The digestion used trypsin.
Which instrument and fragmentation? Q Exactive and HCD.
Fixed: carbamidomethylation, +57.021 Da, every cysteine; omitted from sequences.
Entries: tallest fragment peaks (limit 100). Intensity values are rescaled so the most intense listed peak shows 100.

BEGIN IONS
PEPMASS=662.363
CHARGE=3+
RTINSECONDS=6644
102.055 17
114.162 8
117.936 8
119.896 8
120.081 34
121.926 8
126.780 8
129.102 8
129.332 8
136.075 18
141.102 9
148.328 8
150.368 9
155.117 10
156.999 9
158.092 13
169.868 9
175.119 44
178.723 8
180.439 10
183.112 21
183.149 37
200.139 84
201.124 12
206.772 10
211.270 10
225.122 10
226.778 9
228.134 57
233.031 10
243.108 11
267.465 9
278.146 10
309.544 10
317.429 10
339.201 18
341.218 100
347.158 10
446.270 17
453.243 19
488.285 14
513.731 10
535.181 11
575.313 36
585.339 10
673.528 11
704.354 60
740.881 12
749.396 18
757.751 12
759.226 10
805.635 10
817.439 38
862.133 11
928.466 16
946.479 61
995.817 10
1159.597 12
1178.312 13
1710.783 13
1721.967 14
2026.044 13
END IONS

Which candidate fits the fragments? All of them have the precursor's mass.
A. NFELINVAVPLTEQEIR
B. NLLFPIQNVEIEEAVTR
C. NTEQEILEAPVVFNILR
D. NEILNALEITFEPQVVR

B fits best.

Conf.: very strong
Annotation: 102.055 immonium E, 120.081 immonium F, 158.092 y1-NH3+, 175.119 y1+, 183.112 internal VT-H2O, 200.139 a2+, 201.124 internal VT, 228.134 b2+, 243.108 internal QN, 339.201 internal PIQ, 341.218 b3+, 446.270 y4+, 453.243 internal PIQN, 488.285 b4+, 575.313 y5+, 585.339 b5+, 704.354 y6+, 740.881 y13-NH3++, 749.396 y13++, 817.439 y7+, 928.466 y8-H2O+, 946.479 y8+, 1159.597 y10+